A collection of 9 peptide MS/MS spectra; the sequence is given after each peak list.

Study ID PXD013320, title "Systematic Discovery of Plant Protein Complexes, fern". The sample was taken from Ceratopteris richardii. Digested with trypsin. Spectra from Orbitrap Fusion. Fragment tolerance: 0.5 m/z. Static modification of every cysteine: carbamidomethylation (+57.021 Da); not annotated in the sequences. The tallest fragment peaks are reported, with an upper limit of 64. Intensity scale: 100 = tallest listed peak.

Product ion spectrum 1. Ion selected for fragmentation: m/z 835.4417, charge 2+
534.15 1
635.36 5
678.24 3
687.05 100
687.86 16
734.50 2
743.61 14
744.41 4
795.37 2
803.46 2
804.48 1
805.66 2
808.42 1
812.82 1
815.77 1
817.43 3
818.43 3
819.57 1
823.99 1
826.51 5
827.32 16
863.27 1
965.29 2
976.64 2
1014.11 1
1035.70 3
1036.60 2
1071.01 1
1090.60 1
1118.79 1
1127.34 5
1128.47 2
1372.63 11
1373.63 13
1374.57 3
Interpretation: AIIPGQDIQVTTDNGK
ID confidence: 0.90
Modified residues: none
Cleavages seen: 3 of 15
Taxon: Ceratopteris richardii
Marked peaks:
y6	635.36
y13++	687.05
y14++	743.61
parent-H2O++	826.51
parent-NH3++	827.32
b10	1035.70
b10 isotope	1036.60
y13	1372.63

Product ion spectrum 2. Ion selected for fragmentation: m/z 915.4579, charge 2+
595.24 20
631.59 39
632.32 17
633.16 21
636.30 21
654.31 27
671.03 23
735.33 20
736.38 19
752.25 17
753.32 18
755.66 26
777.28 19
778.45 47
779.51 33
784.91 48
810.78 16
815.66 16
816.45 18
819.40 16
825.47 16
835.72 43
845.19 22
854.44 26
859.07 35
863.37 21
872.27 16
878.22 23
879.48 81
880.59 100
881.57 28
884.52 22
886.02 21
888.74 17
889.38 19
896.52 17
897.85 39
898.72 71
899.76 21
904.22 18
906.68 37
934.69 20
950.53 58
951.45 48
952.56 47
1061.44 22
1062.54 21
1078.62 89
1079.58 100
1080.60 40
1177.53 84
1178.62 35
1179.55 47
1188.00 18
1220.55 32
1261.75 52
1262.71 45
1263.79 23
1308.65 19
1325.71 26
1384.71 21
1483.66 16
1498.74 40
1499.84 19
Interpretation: YVENFVQATFNALGEK
ID confidence: 0.90
Modified residues: none
Cleavages seen: 6 of 15
Taxon: Ceratopteris richardii
Marked peaks:
b5-NH3	636.30
b6-NH3	735.33
y7	778.45
b7-NH3	863.37
y8	879.48
b7	880.59
b7 isotope	881.57
parent-H2O++	906.68
y9	950.53
y10	1078.62
y11	1177.53
y11 isotope	1178.62
b12	1384.71

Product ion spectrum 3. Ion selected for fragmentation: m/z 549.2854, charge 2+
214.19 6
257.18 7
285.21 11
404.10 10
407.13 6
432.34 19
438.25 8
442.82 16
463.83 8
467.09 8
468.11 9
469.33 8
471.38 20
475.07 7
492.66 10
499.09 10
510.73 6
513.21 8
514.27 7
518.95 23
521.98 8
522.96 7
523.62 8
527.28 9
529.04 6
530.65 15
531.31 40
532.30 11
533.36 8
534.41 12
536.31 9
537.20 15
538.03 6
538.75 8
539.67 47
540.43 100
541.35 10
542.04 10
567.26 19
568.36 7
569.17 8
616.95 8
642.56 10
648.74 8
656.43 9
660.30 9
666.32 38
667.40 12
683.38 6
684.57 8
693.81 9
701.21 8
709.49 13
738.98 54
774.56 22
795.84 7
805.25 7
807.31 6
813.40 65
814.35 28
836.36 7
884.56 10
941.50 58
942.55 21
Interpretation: GVGAFVEFGSK
ID confidence: 0.99
Modified residues: none
Cleavages seen: 7 of 10
Taxon: Ceratopteris richardii
Marked peaks:
b3	214.19
a4	257.18
b4	285.21
y7++	407.13
b5	432.34
y4	438.25
y8++	442.82
y9++	471.38
b6-H2O	513.21
b6	531.31
b6 isotope	532.30
parent-H2O++	540.43
y5	567.26
y5 isotope	568.36
b7	660.30
y6	666.32
y6 isotope	667.40
b8	807.31
y7	813.40
y7 isotope	814.35
a9	836.36
y8	884.56
y9	941.50
y9 isotope	942.55

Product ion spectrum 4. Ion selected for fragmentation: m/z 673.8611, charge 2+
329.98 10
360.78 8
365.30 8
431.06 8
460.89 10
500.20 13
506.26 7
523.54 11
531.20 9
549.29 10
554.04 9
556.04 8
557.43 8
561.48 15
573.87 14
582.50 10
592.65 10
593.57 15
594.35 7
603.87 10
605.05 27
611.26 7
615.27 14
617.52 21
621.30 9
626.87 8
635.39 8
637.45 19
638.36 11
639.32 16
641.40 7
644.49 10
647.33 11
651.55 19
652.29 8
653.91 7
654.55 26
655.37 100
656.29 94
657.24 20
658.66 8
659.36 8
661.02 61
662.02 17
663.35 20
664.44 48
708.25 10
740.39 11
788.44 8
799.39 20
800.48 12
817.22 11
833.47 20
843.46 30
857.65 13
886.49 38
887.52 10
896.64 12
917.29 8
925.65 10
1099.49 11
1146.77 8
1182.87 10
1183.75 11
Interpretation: (ac)-ASFLSHMLGLTK
ID confidence: 0.99
Modified residues: acetylation on the N-terminus
Cleavages seen: 7 of 11
Taxon: Ceratopteris richardii
Marked peaks:
b3-H2O	329.98
y9++	500.20
y5	531.20
y10++	573.87
y11++	617.52
parent-H2O++	664.44
a7	788.44
y7	799.39
y7 isotope	800.48
y8	886.49
y8 isotope	887.52
b10	1099.49
y10	1146.77

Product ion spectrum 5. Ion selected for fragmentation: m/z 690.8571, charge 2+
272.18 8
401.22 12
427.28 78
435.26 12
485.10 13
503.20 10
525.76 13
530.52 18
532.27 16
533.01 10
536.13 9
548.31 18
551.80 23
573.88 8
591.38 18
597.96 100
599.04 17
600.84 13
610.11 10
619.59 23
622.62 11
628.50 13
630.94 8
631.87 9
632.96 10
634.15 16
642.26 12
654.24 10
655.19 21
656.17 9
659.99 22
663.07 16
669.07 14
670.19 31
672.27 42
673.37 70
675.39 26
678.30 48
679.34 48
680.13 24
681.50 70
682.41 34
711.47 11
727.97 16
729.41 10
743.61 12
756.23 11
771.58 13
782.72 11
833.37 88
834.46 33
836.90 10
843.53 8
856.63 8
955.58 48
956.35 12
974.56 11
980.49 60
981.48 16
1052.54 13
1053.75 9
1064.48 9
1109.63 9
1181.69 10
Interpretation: LSAEFPEM(ox)LSIK
ID confidence: 0.90
Modified residues: oxidation on M8
Cleavages seen: 3 of 11
Taxon: Ceratopteris richardii
Marked peaks:
b3	272.18
b4	401.22
b5	548.31
parent-H2O++	681.50
y7	833.37
y7 isotope	834.46
y8	980.49
y8 isotope	981.48
y9	1109.63

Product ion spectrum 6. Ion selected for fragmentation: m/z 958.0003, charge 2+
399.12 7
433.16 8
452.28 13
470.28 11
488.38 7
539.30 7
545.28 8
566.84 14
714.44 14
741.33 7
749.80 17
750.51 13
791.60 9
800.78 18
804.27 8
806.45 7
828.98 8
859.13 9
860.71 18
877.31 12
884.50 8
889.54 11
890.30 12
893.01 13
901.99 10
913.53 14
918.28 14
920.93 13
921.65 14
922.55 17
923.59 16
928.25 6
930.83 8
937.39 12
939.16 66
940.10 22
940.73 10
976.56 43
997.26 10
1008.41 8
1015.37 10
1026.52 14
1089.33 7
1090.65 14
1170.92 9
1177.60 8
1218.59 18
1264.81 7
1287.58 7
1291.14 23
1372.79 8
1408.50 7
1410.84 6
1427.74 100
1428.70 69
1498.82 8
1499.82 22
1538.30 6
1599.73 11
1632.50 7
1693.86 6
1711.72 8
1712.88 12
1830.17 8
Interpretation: DSLTAPIQISAQNSWVGK
ID confidence: 0.90
Modified residues: none
Cleavages seen: 8 of 17
Marked peaks:
b4-H2O	399.12
b5-H2O	470.28
b5	488.38
y10++	545.28
y13++	714.44
y14++	749.80
y15-H2O++	791.60
y8	889.54
b9-NH3	922.55
y9	976.56
b10	1026.52
y13-NH3	1410.84
y13	1427.74
y13 isotope	1428.70
y14	1498.82
y15	1599.73
b16-H2O	1693.86
b16	1711.72
y16	1712.88

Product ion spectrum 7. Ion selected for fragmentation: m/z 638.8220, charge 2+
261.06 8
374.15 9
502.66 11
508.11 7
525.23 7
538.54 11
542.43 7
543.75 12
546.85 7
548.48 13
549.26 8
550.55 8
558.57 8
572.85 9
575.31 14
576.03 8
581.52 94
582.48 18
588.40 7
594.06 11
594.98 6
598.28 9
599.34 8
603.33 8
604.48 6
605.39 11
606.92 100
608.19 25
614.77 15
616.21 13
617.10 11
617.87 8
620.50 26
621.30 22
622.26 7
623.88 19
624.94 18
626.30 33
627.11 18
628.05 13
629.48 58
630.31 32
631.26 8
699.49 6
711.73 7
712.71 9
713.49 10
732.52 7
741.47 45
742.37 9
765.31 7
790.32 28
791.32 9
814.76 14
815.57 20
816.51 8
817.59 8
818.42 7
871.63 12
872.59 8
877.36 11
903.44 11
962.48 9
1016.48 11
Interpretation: (ac)-AM(ox)ILHSTGFNK
ID confidence: 0.99
Modified residues: acetylation on the N-terminus and oxidation on M2
Cleavages seen: 2 of 10
Taxon: Ceratopteris richardii
Marked peaks:
b3	374.15
parent-H2O++	629.48
y7	790.32
y7 isotope	791.32
y8	903.44
y9 or b9	1016.48

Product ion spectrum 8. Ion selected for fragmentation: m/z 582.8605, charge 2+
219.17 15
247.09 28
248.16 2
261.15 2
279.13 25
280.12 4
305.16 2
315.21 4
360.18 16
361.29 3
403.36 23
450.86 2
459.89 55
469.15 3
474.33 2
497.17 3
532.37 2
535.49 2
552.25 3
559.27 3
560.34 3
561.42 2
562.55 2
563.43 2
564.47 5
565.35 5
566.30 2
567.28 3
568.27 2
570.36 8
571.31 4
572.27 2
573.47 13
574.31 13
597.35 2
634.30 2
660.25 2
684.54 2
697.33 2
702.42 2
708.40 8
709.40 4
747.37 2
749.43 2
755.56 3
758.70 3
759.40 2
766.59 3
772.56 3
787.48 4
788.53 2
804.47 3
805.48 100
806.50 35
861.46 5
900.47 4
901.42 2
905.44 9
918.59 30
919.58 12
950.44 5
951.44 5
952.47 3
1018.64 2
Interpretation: FVLPPHLTLK
ID confidence: 0.99
Modified residues: none
Cleavages seen: 7 of 9
Marked peaks:
a2	219.17
b2	247.09
b3	360.18
y7++	403.36
y8++	459.89
y4	474.33
parent-H2O++	573.47
y6	708.40
y6 isotope	709.40
y7-H2O	787.48
b7	804.47
y7	805.48
y7 isotope	806.50
y8-H2O	900.47
b8	905.44
y8	918.59
y8 isotope	919.58
b9	1018.64

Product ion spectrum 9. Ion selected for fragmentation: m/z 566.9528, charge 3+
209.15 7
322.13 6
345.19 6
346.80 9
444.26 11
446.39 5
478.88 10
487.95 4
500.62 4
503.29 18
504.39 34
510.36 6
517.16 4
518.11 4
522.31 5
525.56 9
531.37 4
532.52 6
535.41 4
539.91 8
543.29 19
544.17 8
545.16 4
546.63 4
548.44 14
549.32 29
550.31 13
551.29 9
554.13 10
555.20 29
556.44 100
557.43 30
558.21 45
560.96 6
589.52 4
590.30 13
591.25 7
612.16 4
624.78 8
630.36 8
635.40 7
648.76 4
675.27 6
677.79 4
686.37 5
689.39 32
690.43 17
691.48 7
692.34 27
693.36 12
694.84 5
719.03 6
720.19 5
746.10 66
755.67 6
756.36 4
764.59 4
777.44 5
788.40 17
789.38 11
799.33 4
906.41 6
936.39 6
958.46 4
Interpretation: AHIEALKEDPEQYR
ID confidence: 0.99
Modified residues: none
Cleavages seen: 8 of 13
Taxon: Ceratopteris richardii
Marked peaks:
b2	209.15
b3	322.13
y5++	346.80
b9++	504.39
b5	522.31
y13+++	543.29
y9++	589.52
y10++	624.78
b6	635.40
y11++	689.39
y5	692.34
y5 isotope	693.36
y12++	746.10
y7	936.39